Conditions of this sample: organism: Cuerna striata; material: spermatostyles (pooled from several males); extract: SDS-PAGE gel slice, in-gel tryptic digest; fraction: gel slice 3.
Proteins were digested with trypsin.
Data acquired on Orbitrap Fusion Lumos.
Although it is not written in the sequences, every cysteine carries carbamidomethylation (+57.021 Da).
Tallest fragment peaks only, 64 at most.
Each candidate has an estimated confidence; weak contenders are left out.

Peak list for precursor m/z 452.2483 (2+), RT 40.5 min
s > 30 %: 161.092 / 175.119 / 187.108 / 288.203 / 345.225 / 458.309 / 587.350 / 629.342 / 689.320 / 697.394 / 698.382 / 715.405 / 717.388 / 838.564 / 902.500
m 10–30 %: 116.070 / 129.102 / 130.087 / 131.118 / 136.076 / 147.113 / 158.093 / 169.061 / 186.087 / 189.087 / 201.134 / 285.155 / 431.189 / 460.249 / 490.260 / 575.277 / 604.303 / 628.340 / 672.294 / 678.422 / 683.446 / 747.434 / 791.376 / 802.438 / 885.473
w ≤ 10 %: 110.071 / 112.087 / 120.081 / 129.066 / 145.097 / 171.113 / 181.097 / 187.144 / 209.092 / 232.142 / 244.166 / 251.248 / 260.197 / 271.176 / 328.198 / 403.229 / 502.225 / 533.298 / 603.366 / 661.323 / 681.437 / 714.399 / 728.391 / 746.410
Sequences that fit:
- TSQEIGLR - firm, 99%
Chemical formula: C37H66N12O14; Precursor error: -0.1 ppm; Matched intensity: 40%; Backbone bonds with an ion: 7 of 7; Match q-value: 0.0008; Precursor neutral mass: 902.482 Da
Explained peaks: 112.087: R-NH3 immonium, 158.093: y1-NH3, 161.092: a2, 175.119: y1, 189.087: b2, 271.176: y2-NH3, 288.203: y2, 328.198: y3-NH3, 345.225: y3, 458.309: y4, 587.350: y5, 697.394: y6-H2O, 698.382: y6-NH3, 715.405: y6, 802.438: y7